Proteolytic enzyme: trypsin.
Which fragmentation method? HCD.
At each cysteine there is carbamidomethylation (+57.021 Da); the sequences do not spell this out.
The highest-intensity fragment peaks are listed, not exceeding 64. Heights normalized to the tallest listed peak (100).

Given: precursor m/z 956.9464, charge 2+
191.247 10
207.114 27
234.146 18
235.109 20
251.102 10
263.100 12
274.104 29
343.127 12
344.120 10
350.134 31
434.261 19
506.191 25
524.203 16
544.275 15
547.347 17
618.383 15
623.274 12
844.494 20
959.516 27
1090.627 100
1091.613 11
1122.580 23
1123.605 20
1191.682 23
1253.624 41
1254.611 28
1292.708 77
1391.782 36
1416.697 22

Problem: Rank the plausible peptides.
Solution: SFDFYMYDSVIQEIR
Posterior probability: 0.99

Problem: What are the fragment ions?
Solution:
  1253.62 y(10)
  350.13 b(3)
  207.11 a(2)
  959.52 y(8)
  1122.58 y(9)
  1416.70 y(11)
  844.49 y(7)
  235.11 b(2)

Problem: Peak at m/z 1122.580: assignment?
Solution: The peak at m/z 1122.580 belongs to y(9), i.e. the last 9 residues (YDSVIQEIR), charge 1+.

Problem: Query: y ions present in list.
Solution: y7, y8, y9, y10 and y11.

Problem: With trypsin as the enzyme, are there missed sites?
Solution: No.

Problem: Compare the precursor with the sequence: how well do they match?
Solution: m/z (calc) = 956.9429; error = +3.6 ppm.